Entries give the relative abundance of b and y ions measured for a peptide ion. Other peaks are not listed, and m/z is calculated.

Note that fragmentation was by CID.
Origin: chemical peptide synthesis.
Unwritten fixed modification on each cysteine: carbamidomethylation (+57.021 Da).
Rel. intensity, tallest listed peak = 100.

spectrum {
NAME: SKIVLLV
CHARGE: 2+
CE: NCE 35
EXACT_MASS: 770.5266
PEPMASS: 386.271
Mass,rel. int.,assignment
118.086,13,y1
216.134,18,b2
231.170,36,y2
327.731,25,b6++
329.218,7,b3
342.755,2,y6++
344.254,39,y3
428.287,46,b4
443.323,9,y4
541.371,50,b5
556.407,24,y5
654.455,100,b6
}

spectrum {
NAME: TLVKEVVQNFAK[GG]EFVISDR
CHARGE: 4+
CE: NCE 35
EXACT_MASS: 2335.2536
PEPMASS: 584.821
Mass,rel. int.,assignment
175.119,2,y1
215.139,8,b2
245.635,7,y4++
290.146,3,y2
295.169,4,y5++
314.207,2,b3
368.703,2,y6++
377.178,29,y3
385.245,3,b7++
449.274,9,b8++
480.581,2,y11+++
490.262,61,y4
491.280,17,b12+++
506.295,8,b9++
523.267,7,y12+++
534.295,3,b13+++
554.293,6,y8++
556.290,5,y13+++
571.345,11,b5
589.330,3,y5
589.812,4,y9++
615.348,3,b11++
616.340,38,b15+++
654.035,7,b16+++
663.346,14,y10++
670.413,8,b6
675.025,7,y16+++
683.046,7,b17+++
708.048,100,y17+++
720.367,12,y11++
721.388,14,b18+++
736.399,5,y6
745.743,1,y18+++
769.482,9,b7
784.397,7,y12++
800.938,7,b13++
865.441,3,y7
874.473,31,b14++
897.540,3,b8
924.007,30,b15++
1011.583,3,b9
1012.034,1,y16++
1229.689,1,b11
}

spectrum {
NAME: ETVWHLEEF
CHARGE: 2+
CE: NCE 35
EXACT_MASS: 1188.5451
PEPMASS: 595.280
Mass,rel. int.,assignment
231.098,38,b2
295.129,50,y2
330.166,2,b3
424.171,8,y3
430.701,6,y6++
448.219,6,b7++
480.235,14,y7++
512.740,48,b8++
516.245,6,b4
530.759,4,y8++
537.255,16,y4
653.304,10,b5
674.314,32,y5
766.388,14,b6
860.394,44,y6
895.431,100,b7
959.462,24,y7
1024.473,76,b8
}

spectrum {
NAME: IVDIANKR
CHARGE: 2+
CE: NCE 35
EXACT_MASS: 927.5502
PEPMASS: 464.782
Mass,rel. int.,assignment
175.119,8,y1
213.160,18,b2
301.193,9,y5++
303.214,4,y2
328.187,26,b3
358.706,57,y6++
408.240,51,y7++
417.257,13,y3
441.271,4,b4
488.294,39,y4
512.308,1,b5
601.378,27,y5
626.351,2,b6
716.405,100,y6
754.446,2,b7
815.473,5,y7
}

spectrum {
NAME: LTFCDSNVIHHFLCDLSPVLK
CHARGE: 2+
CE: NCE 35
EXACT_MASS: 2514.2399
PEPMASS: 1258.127
Mass,rel. int.,assignment
456.318,24,y4
543.350,14,y5
596.326,3,y10++
637.265,6,b5
656.434,30,y6
733.385,7,y12++
736.343,3,b12++
771.461,7,y7
789.927,2,y13++
792.885,3,b13++
838.340,5,b7
839.461,1,y14++
872.900,8,b14++
896.482,3,y15++
930.414,19,b15++
931.492,30,y8
937.408,17,b8
939.998,44,y16++
986.956,25,b16++
997.512,7,y17++
1030.472,41,b17++
1044.576,32,y9
1050.492,8,b9
1077.527,13,y18++
1078.998,12,b18++
1128.532,68,b19++
1151.061,25,y19++
1185.074,56,b20++
1187.551,55,b10
1191.644,58,y10
1201.585,14,y20++
1324.610,34,b11
1328.703,89,y11
1465.762,100,y12
1471.679,33,b12
1578.846,56,y13
1584.763,34,b13
1677.915,12,y14
1744.793,13,b14
1791.957,9,y15
1859.820,77,b15
1878.990,11,y16
1972.904,39,b16
1994.016,1,y17
}

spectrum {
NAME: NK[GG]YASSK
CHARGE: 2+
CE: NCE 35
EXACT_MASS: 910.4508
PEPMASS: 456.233
Mass,rel. int.,assignment
147.113,4,y1
196.611,2,y4++
234.145,7,y2
296.148,1,b4++
321.177,24,y3
339.664,5,b5++
357.188,47,b2
383.180,4,b6++
392.214,31,y4
399.211,44,y6++
520.251,14,b3
555.277,100,y5
591.289,13,b4
678.321,4,b5
765.353,6,b6
797.415,5,y6
}

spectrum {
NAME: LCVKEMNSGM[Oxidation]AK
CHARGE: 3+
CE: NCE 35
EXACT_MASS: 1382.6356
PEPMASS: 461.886
Mass,rel. int.,assignment
274.122,15,b2
373.190,3,b3
381.188,2,b6++
422.207,6,y4
438.209,2,b7++
506.234,8,y9++
509.239,9,y5
510.236,3,b9++
555.768,100,y10++
619.272,1,b11++
623.282,5,y6
635.783,44,y11++
761.368,2,b6
883.365,3,y8
}

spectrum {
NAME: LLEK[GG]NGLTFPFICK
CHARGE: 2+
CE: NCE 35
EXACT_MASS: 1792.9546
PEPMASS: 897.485
Mass,rel. int.,assignment
307.143,15,y2
356.218,1,b3
420.228,8,y3
513.278,2,y8++
565.814,2,b9++
567.296,6,y4
598.356,10,b4
598.810,2,y10++
664.349,100,y5
712.399,11,b5
719.879,13,y11++
769.420,4,b6
784.401,17,y12++
811.417,39,y6
824.432,2,b13++
840.943,16,y13++
882.504,14,b7
912.465,33,y7
983.552,18,b8
1025.549,8,y8
1082.570,29,y9
1130.620,45,b9
1196.613,32,y10
1227.673,2,b10
1374.742,6,b11
1438.751,4,y11
1487.826,17,b12
1567.794,1,y12
1647.856,3,b13
}

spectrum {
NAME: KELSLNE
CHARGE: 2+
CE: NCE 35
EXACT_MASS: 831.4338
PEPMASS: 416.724
Mass,rel. int.,assignment
148.060,35,y1
229.634,3,b4++
258.145,5,b2
262.103,52,y2
286.176,2,b5++
343.198,5,b6++
371.229,79,b3
375.187,10,y3
458.261,25,b4
462.219,39,y4
571.345,100,b5
575.304,12,y5
685.388,99,b6
704.346,1,y6
}

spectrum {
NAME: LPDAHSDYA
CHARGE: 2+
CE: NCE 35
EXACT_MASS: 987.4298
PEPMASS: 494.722
Mass,rel. int.,assignment
211.144,3,b2
253.118,18,y2
311.153,1,b6++
326.171,2,b3
368.145,7,y3
397.208,3,b4
438.180,100,y8++
450.198,97,b8++
455.177,5,y4
534.267,12,b5
592.236,3,y5
621.299,3,b6
663.273,4,y6
736.326,30,b7
778.300,16,y7
875.353,22,y8
899.389,11,b8
}

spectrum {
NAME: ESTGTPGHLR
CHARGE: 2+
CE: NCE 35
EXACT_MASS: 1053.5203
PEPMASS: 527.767
Mass,rel. int.,assignment
175.119,3,y1
217.082,1,b2
288.203,6,y2
290.172,6,y5++
340.696,2,y6++
369.206,1,y7++
419.730,14,y8++
425.262,3,y3
440.712,18,b9++
463.246,8,y9++
476.199,6,b5
482.283,5,y4
579.336,100,y5
680.384,6,y6
737.405,11,y7
767.332,2,b8
838.453,6,y8
880.416,2,b9
}